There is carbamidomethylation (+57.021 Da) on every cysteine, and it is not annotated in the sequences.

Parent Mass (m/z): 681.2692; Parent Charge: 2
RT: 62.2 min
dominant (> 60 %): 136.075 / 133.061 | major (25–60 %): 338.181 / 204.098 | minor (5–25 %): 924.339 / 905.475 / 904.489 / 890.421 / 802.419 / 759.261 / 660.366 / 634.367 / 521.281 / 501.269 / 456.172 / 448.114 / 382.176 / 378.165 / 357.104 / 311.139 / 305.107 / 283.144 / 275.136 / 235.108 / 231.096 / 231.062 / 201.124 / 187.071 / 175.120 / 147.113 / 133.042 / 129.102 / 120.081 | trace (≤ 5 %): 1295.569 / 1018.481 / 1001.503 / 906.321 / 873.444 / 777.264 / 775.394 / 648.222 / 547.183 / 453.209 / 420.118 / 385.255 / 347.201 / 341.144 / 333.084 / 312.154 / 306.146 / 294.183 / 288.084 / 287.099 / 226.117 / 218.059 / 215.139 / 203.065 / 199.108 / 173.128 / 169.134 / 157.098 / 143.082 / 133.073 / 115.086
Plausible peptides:
1) DDGCVTEFYAAN, probability 99%
Modified residues: only the fixed ones
Precursor mass error: -0.2 ppm
Bonds covered: 10 of 11
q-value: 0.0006
Protein match: Tubulointerstitial nephritis antigen (TINAG, Q9UJW2)
Protein's organism: Homo sapiens
Observed mass: 1360.524 Da
Cleavage: one end was not made by the enzyme
Order not shown by the fragments: none
What each peak is: {"133.061": "y1", "136.075": "imm(Y)", "204.098": "y2", "187.071": "y2-NH3", "120.081": "imm(F)", "924.339": "b8", "235.108": "int(YA)", "448.114": "b4", "231.062": "b2", "311.139": "int(FY)", "382.176": "int(FYA)", "378.165": "int(TEF)", "759.261": "b7-H2O", "201.124": "int(VT)", "283.144": "int(FY-CO)", "133.042": "imm(C(cam))", "275.136": "y3", "231.096": "int(TE)", "906.321": "b8-H2O", "547.183": "b5", "203.065": "a2", "288.084": "b3", "420.118": "a4", "218.059": "int(GC)", "115.086": "int(AA-CO)", "333.084": "int(DGC)", "777.264": "b7", "306.146": "int(YAA)", "143.082": "int(AA)", "173.128": "int(VT-CO)", "648.222": "b6"}

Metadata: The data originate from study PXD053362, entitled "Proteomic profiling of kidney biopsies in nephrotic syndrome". Material from Homo sapiens was analysed. Sample details: material: laser-microdissected kidney biopsy tissue (FFPE); clinical group: idiopathic nephrotic syndrome. Enzyme used for proteolysis: trypsin. The instrument in this experiment was Orbitrap Exploris 480; ions were fragmented by HCD.